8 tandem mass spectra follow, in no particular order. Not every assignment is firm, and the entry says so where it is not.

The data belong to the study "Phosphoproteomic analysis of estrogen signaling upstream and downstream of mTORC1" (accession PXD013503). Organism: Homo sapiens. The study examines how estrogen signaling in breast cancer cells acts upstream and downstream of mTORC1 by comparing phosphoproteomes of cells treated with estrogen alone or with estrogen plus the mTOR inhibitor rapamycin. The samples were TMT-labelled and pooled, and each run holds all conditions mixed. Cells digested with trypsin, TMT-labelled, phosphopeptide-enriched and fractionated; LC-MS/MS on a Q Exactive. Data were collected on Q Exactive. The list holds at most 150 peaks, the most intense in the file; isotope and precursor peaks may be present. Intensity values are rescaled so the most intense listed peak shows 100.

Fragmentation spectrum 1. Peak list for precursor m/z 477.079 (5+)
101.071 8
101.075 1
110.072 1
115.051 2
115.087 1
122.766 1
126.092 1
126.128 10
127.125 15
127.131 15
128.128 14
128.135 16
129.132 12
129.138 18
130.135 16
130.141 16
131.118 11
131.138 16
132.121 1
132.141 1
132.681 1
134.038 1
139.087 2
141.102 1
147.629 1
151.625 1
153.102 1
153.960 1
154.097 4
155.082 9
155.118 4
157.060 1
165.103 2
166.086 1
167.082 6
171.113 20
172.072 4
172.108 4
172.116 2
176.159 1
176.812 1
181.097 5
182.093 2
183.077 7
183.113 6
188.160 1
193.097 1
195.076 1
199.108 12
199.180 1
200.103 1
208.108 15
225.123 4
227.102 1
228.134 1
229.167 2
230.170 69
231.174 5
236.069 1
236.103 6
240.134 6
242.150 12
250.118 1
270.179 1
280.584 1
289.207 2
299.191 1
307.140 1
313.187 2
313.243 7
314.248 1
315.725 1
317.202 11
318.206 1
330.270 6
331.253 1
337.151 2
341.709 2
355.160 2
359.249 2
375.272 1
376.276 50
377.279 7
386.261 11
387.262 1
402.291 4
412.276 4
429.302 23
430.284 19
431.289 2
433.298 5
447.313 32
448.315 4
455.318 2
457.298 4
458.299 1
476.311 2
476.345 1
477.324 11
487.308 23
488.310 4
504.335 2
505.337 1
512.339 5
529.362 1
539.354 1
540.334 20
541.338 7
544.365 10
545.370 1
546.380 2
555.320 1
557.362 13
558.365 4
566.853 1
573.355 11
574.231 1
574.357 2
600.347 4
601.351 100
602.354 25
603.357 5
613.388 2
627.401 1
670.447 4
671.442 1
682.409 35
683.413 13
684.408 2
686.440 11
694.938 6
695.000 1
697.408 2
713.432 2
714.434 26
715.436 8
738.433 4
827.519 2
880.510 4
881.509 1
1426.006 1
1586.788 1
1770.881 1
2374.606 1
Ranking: no peptide assigned

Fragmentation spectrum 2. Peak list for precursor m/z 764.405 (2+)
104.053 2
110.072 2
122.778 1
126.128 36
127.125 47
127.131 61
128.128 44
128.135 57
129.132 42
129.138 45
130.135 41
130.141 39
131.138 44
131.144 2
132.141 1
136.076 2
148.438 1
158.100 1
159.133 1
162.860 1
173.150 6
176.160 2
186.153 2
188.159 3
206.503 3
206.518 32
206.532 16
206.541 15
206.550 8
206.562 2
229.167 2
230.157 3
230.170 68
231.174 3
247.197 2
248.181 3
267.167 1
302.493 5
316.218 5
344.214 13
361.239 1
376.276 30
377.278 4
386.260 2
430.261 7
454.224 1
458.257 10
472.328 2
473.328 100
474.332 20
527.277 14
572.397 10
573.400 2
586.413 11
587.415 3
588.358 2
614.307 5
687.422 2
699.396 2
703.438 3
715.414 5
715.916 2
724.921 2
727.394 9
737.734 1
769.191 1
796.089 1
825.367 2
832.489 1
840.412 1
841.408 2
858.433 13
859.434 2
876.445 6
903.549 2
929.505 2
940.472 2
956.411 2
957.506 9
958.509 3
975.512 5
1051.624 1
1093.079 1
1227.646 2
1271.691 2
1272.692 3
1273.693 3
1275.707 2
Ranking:
#1 (tmt)-NNS(ph)SLMVPK(tmt) - 0.98
PTMs: a TMT 6/10/11-plex tag on the N-terminus, phosphorylation on S3 and a TMT 6/10/11-plex tag on K9
Theoretical neutral mass: 1526.7934 Da
Intensity explained: 82%
Interpreted peaks:
m/z 376.276: y1
m/z 473.328: y2
m/z 572.397: y3
m/z 703.438: y4
m/z 903.549: y6
m/z 344.214: b1
m/z 458.257: b2
m/z 825.367: b5
m/z 956.411: b6
m/z 527.277: b3-H3PO4
m/z 614.307: b4-H3PO4
m/z 727.394: b5-H3PO4
m/z 858.433: b6-H3PO4
m/z 957.506: b7-H3PO4
m/z 316.218: a1
m/z 430.261: a2
m/z 715.414: prec-H3PO4++
m/z 104.053: Imm-M
m/z 230.170: intact tag
m/z 126.128: reporter ion
m/z 127.125: reporter ion
m/z 127.131: reporter ion
m/z 128.128: reporter ion
m/z 128.135: reporter ion
m/z 129.132: reporter ion
m/z 129.138: reporter ion
m/z 130.135: reporter ion
m/z 130.141: reporter ion
m/z 131.138: reporter ion
m/z 131.144: reporter ion
m/z 132.141: reporter ion iso1
m/z 231.174: intact tag iso1
m/z 377.278: y1 iso1
m/z 474.332: y2 iso1
m/z 573.400: y3 iso1
m/z 715.916: prec-H3PO4++ iso1
m/z 859.434: b6-H3PO4 iso1
m/z 958.509: b7-H3PO4 iso1

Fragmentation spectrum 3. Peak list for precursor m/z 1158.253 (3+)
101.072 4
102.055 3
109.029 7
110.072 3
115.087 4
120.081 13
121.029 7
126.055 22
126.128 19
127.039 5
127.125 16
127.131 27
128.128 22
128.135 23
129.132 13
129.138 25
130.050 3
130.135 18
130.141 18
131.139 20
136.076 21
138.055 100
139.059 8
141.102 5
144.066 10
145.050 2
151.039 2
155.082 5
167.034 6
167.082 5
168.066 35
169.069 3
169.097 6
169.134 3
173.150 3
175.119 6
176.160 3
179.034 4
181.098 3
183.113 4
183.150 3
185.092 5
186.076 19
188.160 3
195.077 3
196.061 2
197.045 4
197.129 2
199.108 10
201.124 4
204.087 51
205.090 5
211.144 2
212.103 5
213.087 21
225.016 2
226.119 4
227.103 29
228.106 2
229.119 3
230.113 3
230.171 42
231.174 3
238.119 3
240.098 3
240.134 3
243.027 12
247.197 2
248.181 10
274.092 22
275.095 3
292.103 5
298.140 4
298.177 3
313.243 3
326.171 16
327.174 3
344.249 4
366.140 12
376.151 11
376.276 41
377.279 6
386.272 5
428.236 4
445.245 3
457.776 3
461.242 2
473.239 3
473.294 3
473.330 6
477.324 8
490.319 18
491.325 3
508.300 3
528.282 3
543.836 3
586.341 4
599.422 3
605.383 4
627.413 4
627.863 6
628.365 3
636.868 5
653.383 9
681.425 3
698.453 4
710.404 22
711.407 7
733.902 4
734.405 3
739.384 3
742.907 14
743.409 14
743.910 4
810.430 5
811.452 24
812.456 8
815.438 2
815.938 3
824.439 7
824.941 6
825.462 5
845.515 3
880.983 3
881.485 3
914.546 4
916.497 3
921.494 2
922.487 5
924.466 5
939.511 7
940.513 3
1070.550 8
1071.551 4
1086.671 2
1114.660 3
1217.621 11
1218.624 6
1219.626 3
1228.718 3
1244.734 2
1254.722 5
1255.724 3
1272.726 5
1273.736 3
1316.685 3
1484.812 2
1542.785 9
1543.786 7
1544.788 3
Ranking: not identified

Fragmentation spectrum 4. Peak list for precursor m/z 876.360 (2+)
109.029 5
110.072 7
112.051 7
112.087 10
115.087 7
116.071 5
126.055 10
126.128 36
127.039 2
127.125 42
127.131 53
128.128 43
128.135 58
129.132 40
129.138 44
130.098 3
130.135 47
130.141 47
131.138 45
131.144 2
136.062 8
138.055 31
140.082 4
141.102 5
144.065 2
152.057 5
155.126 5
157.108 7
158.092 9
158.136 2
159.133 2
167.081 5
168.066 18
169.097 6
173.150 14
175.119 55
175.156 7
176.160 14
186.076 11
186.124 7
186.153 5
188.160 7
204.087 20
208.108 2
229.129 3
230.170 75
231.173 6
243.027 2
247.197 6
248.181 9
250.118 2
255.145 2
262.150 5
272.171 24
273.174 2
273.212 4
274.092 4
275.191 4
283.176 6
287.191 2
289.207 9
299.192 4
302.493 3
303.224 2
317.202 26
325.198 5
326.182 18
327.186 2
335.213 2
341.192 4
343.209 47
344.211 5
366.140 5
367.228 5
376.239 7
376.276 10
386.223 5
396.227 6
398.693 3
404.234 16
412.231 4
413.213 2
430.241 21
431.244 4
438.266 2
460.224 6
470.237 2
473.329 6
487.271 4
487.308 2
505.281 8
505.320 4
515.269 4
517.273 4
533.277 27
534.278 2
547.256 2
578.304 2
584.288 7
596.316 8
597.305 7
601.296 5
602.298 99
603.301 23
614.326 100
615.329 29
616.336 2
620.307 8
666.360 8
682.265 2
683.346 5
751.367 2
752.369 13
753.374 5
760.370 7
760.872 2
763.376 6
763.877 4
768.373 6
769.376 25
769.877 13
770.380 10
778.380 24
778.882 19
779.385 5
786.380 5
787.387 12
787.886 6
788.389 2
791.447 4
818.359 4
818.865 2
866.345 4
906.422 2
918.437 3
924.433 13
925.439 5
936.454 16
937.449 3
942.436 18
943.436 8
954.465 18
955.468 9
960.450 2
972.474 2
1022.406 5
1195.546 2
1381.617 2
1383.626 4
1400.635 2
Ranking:
#1 (tmt)-SSES(ph)PSSS(ph)PSSPAR - 0.90
PTMs: a TMT 6/10/11-plex tag on the N-terminus, phosphorylation on S4 and phosphorylation on S8
Theoretical neutral mass: 1750.7015 Da
Intensity explained: 64%
Interpreted peaks:
m/z 175.119: y1
m/z 343.209: y3
m/z 430.241: y4
m/z 517.273: y5
m/z 614.326: y6
m/z 317.202: b1
m/z 404.234: b2
m/z 533.277: b3
m/z 157.108: y1-H2O
m/z 158.092: y1-NH3
m/z 229.129: y2-NH3
m/z 325.198: y3-H2O
m/z 326.182: y3-NH3
m/z 412.231: y4-H2O
m/z 413.213: y4-NH3
m/z 596.316: y6-H2O
m/z 597.305: y6-NH3
m/z 683.346: y7-H3PO4
m/z 954.465: y10-H3PO4
m/z 386.223: b2-H2O
m/z 515.269: b3-H2O
m/z 602.298: b4-H3PO4
m/z 682.265: b4-H2O
m/z 786.380: b6-H3PO4
m/z 866.345: b6-H2O
m/z 289.207: a1
m/z 376.239: a2
m/z 505.281: a3
m/z 141.102: int(PA-CO)
m/z 169.097: int(PA)
m/z 112.087: Imm-R-NH3
m/z 230.170: intact tag
m/z 126.128: reporter ion
m/z 127.125: reporter ion
m/z 127.131: reporter ion
m/z 128.128: reporter ion
m/z 128.135: reporter ion
m/z 129.132: reporter ion
m/z 129.138: reporter ion
m/z 130.135: reporter ion
m/z 130.141: reporter ion
m/z 131.138: reporter ion
m/z 131.144: reporter ion
m/z 231.173: intact tag iso1
m/z 327.186: y3-NH3 iso1
m/z 344.211: y3 iso1
m/z 431.244: y4 iso1
m/z 534.278: b3 iso1
m/z 603.301: b4-H3PO4 iso1
m/z 615.329: y6 iso1
m/z 616.336: y6 iso2
m/z 955.468: y10-H3PO4 iso1

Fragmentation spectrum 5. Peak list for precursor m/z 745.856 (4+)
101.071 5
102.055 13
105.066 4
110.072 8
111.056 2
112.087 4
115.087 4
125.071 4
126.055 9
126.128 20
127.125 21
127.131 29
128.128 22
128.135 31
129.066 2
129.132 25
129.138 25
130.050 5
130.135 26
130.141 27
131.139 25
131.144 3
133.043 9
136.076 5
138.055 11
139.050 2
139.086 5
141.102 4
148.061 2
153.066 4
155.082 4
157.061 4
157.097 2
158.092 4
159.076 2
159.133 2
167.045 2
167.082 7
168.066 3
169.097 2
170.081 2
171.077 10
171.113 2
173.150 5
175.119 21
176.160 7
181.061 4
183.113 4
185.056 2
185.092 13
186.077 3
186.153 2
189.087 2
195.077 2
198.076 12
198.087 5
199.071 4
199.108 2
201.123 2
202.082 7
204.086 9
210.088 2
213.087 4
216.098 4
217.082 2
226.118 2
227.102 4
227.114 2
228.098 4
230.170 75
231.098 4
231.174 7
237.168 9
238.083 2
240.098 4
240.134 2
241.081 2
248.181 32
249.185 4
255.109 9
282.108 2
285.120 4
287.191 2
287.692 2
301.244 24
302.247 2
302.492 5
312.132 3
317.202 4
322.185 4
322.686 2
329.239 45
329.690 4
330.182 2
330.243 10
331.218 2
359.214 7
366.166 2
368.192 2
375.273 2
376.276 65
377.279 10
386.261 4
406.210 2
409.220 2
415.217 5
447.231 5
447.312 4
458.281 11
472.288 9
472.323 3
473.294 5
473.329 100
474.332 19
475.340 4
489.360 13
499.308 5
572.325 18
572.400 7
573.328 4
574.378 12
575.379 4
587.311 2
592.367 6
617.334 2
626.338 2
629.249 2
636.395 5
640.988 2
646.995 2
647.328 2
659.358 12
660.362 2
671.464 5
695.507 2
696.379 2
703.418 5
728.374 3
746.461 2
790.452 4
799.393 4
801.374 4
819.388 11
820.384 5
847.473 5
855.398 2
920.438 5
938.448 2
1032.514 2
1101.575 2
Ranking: unidentified

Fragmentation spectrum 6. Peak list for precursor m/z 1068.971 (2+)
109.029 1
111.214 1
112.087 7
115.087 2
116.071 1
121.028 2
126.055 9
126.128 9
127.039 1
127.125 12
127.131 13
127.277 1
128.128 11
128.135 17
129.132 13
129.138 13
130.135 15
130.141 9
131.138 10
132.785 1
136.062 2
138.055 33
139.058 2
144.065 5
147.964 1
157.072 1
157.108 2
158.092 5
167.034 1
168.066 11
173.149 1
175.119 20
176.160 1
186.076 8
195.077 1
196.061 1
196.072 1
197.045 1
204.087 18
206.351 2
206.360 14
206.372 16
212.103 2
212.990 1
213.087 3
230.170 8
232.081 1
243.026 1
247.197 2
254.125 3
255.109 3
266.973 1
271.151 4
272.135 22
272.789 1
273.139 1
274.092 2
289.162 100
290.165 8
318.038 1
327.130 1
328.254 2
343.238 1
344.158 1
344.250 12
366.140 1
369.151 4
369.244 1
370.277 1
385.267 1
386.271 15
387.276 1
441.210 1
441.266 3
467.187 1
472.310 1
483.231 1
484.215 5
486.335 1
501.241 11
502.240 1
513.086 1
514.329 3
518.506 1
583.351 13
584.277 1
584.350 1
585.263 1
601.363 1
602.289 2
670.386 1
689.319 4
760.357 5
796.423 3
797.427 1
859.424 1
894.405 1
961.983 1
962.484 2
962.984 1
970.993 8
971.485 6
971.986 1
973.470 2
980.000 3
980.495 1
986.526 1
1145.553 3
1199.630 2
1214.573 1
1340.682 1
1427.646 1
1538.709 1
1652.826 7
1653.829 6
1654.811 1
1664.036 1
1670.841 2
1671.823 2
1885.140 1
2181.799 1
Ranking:
#1 (tmt)-RQS(ph)SGS(ph)ATNVASTPDNR - 0.70
#2 (tmt)-RQSS(ph)GS(ph)ATNVASTPDNR - 0.20
Positional isomers that this scan does not fully resolve.
Interpreted peaks for the first candidate:
m/z 175.119: y1
m/z 289.162: y2
m/z 501.241: y4
m/z 602.289: y5
m/z 689.319: y6
m/z 760.357: y7
m/z 859.424: y8
m/z 973.470: y9
m/z 1145.553: y11
m/z 386.271: b1
m/z 514.329: b2
m/z 157.108: y1-H2O
m/z 158.092: y1-NH3
m/z 271.151: y2-H2O
m/z 272.135: y2-NH3
m/z 483.231: y4-H2O
m/z 484.215: y4-NH3
m/z 584.277: y5-H2O
m/z 585.263: y5-NH3
m/z 1214.573: y12-H3PO4
m/z 583.351: b3-H3PO4
m/z 670.386: b4-H3PO4
m/z 894.405: b6-H3PO4
m/z 1538.709: b13-H3PO4
m/z 486.335: a2
m/z 213.087: int(PD)
m/z 327.130: int(PDN)
m/z 112.087: Imm-R-NH3
m/z 230.170: intact tag
m/z 126.128: reporter ion
m/z 127.125: reporter ion
m/z 127.131: reporter ion
m/z 128.128: reporter ion
m/z 128.135: reporter ion
m/z 129.132: reporter ion
m/z 129.138: reporter ion
m/z 130.135: reporter ion
m/z 130.141: reporter ion
m/z 131.138: reporter ion
m/z 273.139: y2-NH3 iso1
m/z 290.165: y2 iso1
m/z 387.276: b1 iso1
m/z 502.240: y4 iso1
m/z 584.350: b3-H3PO4 iso1

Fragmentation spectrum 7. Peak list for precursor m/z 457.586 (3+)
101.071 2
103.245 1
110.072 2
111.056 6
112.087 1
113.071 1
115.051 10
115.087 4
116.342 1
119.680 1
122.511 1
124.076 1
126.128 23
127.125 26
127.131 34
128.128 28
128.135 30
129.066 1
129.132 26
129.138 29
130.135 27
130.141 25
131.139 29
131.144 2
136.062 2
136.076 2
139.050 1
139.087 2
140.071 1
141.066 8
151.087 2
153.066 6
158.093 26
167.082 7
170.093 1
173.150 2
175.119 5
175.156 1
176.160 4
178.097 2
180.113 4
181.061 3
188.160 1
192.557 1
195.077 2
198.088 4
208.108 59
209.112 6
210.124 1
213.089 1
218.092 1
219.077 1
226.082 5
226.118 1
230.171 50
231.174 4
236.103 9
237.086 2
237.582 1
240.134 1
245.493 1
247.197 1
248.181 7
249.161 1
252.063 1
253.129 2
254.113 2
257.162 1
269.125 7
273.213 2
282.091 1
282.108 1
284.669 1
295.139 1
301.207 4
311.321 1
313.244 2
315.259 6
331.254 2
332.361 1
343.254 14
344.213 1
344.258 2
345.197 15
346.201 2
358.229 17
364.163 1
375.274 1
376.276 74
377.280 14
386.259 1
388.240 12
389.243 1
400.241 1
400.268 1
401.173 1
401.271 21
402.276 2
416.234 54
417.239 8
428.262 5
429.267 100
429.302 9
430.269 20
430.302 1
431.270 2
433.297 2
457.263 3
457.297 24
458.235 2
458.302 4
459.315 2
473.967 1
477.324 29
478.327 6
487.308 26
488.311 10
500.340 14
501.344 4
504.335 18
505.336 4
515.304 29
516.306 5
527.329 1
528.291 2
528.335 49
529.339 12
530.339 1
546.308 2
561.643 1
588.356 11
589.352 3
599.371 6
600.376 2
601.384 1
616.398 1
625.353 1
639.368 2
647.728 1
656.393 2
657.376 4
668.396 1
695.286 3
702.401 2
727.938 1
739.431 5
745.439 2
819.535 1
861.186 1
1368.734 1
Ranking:
#1 (tmt)-AGAVAS(ph)QTK(tmt) - 0.99
PTMs: a TMT 6/10/11-plex tag on the N-terminus, phosphorylation on S6 and a TMT 6/10/11-plex tag on K9
Theoretical neutral mass: 1369.7372 Da
Intensity explained: 58%
Interpreted peaks:
m/z 376.276: y1
m/z 477.324: y2
m/z 301.207: b1
m/z 358.229: b2
m/z 429.267: b3
m/z 528.335: b4
m/z 599.371: b5
m/z 459.315: y2-H2O
m/z 588.356: y3-NH3
m/z 745.439: y5-H3PO4
m/z 668.396: b6-H3PO4
m/z 273.213: a1
m/z 401.271: a3
m/z 500.340: a4
m/z 101.071: Imm-Q
m/z 230.171: intact tag
m/z 126.128: reporter ion
m/z 127.125: reporter ion
m/z 127.131: reporter ion
m/z 128.128: reporter ion
m/z 128.135: reporter ion
m/z 129.132: reporter ion
m/z 129.138: reporter ion
m/z 130.135: reporter ion
m/z 130.141: reporter ion
m/z 131.139: reporter ion
m/z 131.144: reporter ion
m/z 231.174: intact tag iso1
m/z 377.280: y1 iso1
m/z 402.276: a3 iso1
m/z 430.269: b3 iso1
m/z 431.270: b3 iso2
m/z 478.327: y2 iso1
m/z 501.344: a4 iso1
m/z 529.339: b4 iso1
m/z 530.339: b4 iso2
m/z 589.352: y3-NH3 iso1
m/z 600.376: b5 iso1
m/z 601.384: b5 iso2

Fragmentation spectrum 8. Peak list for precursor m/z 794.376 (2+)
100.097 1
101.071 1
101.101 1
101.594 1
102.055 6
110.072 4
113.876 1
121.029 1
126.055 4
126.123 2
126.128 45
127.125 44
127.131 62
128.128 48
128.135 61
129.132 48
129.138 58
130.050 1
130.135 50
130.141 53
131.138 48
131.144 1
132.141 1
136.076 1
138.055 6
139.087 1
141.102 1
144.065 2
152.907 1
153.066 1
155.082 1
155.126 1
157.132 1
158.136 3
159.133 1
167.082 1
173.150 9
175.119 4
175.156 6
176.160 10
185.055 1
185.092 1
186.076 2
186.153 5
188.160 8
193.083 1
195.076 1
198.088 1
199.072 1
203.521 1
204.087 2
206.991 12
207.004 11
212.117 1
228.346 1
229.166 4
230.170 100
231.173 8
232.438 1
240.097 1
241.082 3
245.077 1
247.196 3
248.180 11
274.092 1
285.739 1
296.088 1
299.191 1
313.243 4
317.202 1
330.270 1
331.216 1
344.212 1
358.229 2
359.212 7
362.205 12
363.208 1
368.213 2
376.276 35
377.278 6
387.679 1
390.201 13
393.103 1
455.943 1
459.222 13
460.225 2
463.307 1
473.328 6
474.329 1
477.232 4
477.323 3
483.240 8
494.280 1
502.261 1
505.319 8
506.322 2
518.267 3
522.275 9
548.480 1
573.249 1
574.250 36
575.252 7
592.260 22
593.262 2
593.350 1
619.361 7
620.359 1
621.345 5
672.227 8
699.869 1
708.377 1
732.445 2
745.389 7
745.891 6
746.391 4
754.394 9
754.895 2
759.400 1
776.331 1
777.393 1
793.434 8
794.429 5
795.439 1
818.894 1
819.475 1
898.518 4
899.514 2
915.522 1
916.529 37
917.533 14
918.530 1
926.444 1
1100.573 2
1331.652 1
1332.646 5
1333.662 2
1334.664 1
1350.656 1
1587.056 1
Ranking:
#1 (tmt)-C(cam)S(ph)DPSLNEK(tmt) - 0.99
PTMs: a TMT 6/10/11-plex tag on the N-terminus, carbamidomethylation on C1, phosphorylation on S2 and a TMT 6/10/11-plex tag on K9
Theoretical neutral mass: 1586.7417 Da
Intensity explained: 75%
Interpreted peaks:
m/z 376.276: y1
m/z 505.319: y2
m/z 619.361: y3
m/z 732.445: y4
m/z 819.475: y5
m/z 916.529: y6
m/z 390.201: b1
m/z 672.227: b3
m/z 898.518: y6-H2O
m/z 1100.573: y8-H3PO4
m/z 459.222: b2-H3PO4
m/z 574.250: b3-H3PO4
m/z 362.205: a1
m/z 745.389: prec-H3PO4++
m/z 102.055: Imm-E
m/z 230.170: intact tag
m/z 126.123: reporter ion
m/z 126.128: reporter ion
m/z 127.125: reporter ion
m/z 127.131: reporter ion
m/z 128.128: reporter ion
m/z 128.135: reporter ion
m/z 129.132: reporter ion
m/z 129.138: reporter ion
m/z 130.135: reporter ion
m/z 130.141: reporter ion
m/z 131.138: reporter ion
m/z 131.144: reporter ion
m/z 132.141: reporter ion iso1
m/z 231.173: intact tag iso1
m/z 363.208: a1 iso1
m/z 377.278: y1 iso1
m/z 460.225: b2-H3PO4 iso1
m/z 506.322: y2 iso1
m/z 575.252: b3-H3PO4 iso1
m/z 620.359: y3 iso1
m/z 745.891: prec-H3PO4++ iso1
m/z 746.391: prec-H3PO4++ iso2
m/z 899.514: y6-H2O iso1
m/z 917.533: y6 iso1
m/z 918.530: y6 iso2